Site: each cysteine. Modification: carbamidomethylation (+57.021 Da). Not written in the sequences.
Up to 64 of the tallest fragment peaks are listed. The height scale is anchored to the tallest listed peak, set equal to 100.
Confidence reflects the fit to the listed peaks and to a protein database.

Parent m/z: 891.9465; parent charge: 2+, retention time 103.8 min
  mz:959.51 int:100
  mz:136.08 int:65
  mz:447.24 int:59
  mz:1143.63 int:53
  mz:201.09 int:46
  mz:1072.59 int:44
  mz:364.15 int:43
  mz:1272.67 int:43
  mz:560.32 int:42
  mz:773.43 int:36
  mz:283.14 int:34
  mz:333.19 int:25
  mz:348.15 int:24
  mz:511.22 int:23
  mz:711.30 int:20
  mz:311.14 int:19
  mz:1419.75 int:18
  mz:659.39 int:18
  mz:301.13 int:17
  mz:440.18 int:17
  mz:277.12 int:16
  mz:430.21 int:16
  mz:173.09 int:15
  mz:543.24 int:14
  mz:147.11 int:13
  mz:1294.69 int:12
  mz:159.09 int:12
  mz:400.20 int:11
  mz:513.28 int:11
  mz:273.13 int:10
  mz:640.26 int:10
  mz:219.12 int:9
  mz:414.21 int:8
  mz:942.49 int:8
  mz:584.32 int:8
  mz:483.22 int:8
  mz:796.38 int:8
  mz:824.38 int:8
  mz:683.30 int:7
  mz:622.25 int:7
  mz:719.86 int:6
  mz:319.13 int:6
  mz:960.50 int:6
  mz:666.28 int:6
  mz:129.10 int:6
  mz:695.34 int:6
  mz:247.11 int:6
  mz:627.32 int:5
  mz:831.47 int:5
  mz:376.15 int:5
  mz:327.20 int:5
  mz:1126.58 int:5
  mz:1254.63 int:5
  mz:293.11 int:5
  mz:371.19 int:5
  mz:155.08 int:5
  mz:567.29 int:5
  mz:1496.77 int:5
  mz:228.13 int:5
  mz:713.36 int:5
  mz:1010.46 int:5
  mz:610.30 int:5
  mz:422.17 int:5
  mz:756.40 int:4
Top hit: AEYFEAIWNVINWK (prob. 0.99)
Calculated mass: 1781.8777 Da
Precursor error: +0.4 ppm
Matched intensity: 86%
Cleavages seen: 12 of 13
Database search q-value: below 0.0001
Taxon: Sordaria macrospora
Stretches of unproven order: A1-E2
Ion assignments: 129.10 = y1-H2O; 136.08 = Y immonium; 147.11 = y1; 159.09 = W immonium; 173.09 = a2; 201.09 = b2; 228.13 = int. IN; 273.13 = int. WN-CO; 277.12 = int. FE; 283.14 = int. YF-CO; 293.11 = int. EY; 301.13 = int. WN; 311.14 = int. YF; 327.20 = int. NVI; 333.19 = y2; 348.15 = int. FEA; 364.15 = b3; 400.20 = int. WNV; 414.21 = int. IWN; 422.17 = int. EYF-H2O; 430.21 = y3-NH3; 440.18 = int. EYF; 447.24 = y3; 483.22 = a4; 511.22 = b4; 513.28 = int. IWNV; 560.32 = y4; 622.25 = b5-H2O; 640.26 = b5; 659.39 = y5; 683.30 = a6; 711.30 = b6; 756.40 = y6-NH3; 773.43 = y6; 824.38 = b7; 959.51 = y7; 1010.46 = b8; 1072.59 = y8; 1143.63 = y9; 1272.67 = y10; 1419.75 = y11

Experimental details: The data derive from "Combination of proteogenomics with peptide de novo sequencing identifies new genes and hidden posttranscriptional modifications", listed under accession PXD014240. The sample is from Sordaria macrospora. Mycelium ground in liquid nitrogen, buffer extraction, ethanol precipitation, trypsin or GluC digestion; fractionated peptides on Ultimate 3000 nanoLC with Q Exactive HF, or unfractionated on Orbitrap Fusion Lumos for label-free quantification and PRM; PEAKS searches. Recorded for this sample: strain: R19027 (wild type); genotype: wild type; genome: PRJNA391581; material: mycelium; time: 7 days; medium: BMM liquid medium; method: trypsin digestion, pH 8. Protease: trypsin.